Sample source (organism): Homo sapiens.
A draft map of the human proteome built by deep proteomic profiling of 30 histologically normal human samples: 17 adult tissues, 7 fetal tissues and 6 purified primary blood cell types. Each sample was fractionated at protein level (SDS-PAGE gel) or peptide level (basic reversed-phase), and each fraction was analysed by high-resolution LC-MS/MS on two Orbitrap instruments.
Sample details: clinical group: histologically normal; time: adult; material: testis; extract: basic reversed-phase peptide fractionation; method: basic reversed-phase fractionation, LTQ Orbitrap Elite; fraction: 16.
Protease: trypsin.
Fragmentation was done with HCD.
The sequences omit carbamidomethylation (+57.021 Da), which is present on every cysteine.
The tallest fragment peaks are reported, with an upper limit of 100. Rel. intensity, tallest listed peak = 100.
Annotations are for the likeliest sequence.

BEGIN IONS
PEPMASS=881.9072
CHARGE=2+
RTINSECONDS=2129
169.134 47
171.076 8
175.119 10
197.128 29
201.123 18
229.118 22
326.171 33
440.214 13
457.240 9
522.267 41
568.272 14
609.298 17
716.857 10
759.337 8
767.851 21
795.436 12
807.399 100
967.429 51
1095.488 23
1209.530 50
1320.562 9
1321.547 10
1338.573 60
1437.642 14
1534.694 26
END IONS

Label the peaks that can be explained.
175.12 y1 | 522.27 y4 | 609.30 y5 | 807.40 y7 | 967.43 y8 | 1095.49 y9 | 1209.53 y10 | 1437.64 y12 | 1534.69 y13 | 767.85 y13++ | 229.12 b2 | 326.17 b3 | 1320.56 y11-H2O | 759.34 y13-NH3++ | 201.12 a2 | 169.13 internal PV-CO | 197.13 internal PV | 440.21 internal PVEN | 568.27 internal PVENQ

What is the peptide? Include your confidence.
VEPVENQCPTSPSYR (0.99)